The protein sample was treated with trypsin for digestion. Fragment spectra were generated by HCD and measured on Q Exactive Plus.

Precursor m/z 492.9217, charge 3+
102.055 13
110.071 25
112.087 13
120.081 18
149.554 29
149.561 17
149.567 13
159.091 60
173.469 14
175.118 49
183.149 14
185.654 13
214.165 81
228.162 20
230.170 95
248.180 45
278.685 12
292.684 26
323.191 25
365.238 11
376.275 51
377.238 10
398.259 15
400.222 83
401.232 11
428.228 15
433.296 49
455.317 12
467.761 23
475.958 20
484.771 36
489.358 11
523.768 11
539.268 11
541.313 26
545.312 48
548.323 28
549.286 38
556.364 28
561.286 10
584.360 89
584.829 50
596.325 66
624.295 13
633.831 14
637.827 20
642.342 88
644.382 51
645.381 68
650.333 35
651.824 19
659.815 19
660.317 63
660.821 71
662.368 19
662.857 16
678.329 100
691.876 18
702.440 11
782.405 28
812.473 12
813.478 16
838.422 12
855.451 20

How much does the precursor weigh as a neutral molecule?
Result 1475.743 Da; calc: (m/z − 1.00728) × 3.

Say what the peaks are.
  102.055 imm(E)
  112.087 imm(R-NH3)
  120.081 imm(F)
  159.091 imm(W)
  175.118 y1
  230.170 tag ion
  377.238 b1
  400.222 y6^2+
  539.268 b7^2+
  549.286 b3
  596.325 y5-NH3
  650.333 a4
  651.824 b9^2+
  660.317 b4-H2O
  678.329 b4
  782.405 y6-NH3

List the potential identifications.
1. [TMT6plex]-FN[Deamidated]GEWGRPQR	90%

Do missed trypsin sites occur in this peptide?
It has none.